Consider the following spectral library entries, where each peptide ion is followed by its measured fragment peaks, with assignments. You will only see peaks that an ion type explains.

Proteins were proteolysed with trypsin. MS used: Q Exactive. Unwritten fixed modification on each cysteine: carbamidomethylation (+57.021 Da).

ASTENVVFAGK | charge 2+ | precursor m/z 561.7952
102.055 17.9 <imm. E>; 120.082 24.5 <imm. F>; 129.102 48.7 <y1-H2O>; 130.086 16.1 <y1-NH3>; 141.066 4.2 <b2-H2O>;
147.113 34.9 <y1>; 159.077 22.5 <b2>; 161.093 4.6 <int(ST-CO)>; 171.077 10.0 <int(ST-H2O)>; 186.124 31.5 <y2-H2O>;
187.109 7.1 <y2-NH3>; 189.086 5.2 <int(ST)>; 199.145 4.8 <int(VV)>; 203.103 21.3 <int(TE-CO)>; 204.134 62.9 <y2>;
213.089 9.1 <int(TE-H2O)>; 214.118 18.4 <int(NV)>; 231.097 22.3 <int(TE)>; 242.114 19.3 <b3-H2O>; 244.092 7.2 <int(EN)>;
247.146 6.1 <int(VF)>; 261.155 22.9 <y5++>; 275.172 80.2 <y3>; 313.188 19.2 <int(NVV)>; 318.183 4.2 <int(VFA)>;
325.151 6.7 <int(ENV-H2O)>; 327.129 15.1 <int(TEN-H2O)>; 343.162 16.0 <int(ENV)>; 345.142 13.2 <int(TEN)>; 422.241 100.0 <y4>;
521.309 49.1 <y5>; 620.377 24.8 <y6>; 734.424 31.8 <y7>; 863.457 6.2 <y8>
Assignment confidence: 99%

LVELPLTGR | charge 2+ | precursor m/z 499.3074
112.088 4.6 <imm. R-NH3>; 158.093 7.8 <y1-NH3>; 159.077 1.4 <int(TG)>; 175.120 20.4 <y1>; 183.150 8.6 <int(LP-CO)>;
185.166 81.0 <a2>; 197.129 2.8 <int(LT-H2O)>; 211.145 10.2 <int(LP)>; 213.160 44.0 <b2>; 215.115 1.2 <y2-NH3>;
215.139 8.4 <int(LT)>; 229.118 6.9 <int(VE)>; 232.141 3.8 <y2>; 243.135 3.0 <int(EL)>; 294.182 1.2 <int(PLT-H2O)>;
312.192 4.7 <int(PLT)>; 316.162 7.4 <y3-NH3>; 333.190 9.5 <y3>; 342.204 13.2 <b3>; 429.245 1.0 <y4-NH3>;
446.273 5.4 <y4>; 526.299 12.1 <y5-NH3>; 543.327 100.0 <y5>; 656.410 23.0 <y6>; 767.438 12.9 <y7-H2O>;
785.455 79.3 <y7>
Assignment confidence: 99%